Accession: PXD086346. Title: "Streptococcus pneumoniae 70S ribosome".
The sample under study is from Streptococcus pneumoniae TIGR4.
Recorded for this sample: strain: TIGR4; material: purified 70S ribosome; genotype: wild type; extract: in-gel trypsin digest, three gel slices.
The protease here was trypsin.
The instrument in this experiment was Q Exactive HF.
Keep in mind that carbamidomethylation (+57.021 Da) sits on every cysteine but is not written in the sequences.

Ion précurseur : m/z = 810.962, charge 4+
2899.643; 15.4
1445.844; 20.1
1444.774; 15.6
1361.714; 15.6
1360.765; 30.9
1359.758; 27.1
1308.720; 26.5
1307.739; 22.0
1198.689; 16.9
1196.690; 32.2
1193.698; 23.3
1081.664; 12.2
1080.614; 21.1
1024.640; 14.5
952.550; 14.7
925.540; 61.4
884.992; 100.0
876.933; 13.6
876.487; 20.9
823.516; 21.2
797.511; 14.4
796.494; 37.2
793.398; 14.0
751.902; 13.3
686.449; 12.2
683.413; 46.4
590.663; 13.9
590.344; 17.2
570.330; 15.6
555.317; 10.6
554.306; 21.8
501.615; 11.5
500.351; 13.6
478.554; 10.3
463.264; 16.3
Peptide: VRLSNLIEVTAYIPGIGHNLQEHSVVLLR
Probability: 99%
Close rivals: none found
Modifications: none; Elemental formula: C146H242N42O41; Calculated mass: 3239.8143 Da; Matched intensity: 67%; Protein: Small ribosomal subunit protein uS12 (rpsL, P0A4A7); Organism: Streptococcus pneumoniae; Observed mass: 3239.819 Da
Peak identities:
* 500.351 = y(4)+
* 686.449 = y(6)+ +SV
* 823.516 = y(7)+ +H
* 952.550 = y(8)+ +E
* 1080.614 = y(9)+ +Q
* 1193.698 = y(10)+ +L
* 1307.739 = y(11)+ +N
* 1444.774 = y(12)+ +H
* 884.992 = y(16)++
* 570.330 = b(5)+
* 683.413 = b(6)+ +L
* 796.494 = b(7)+ +I
* 925.540 = b(8)+ +E
* 1196.690 = b(11)+ +VTA
* 1359.758 = b(12)+ +Y
* 876.487 = y(16)-NH3++
* 590.344 = b(11)-NH3++
* 1360.765 = b(12)+ isotope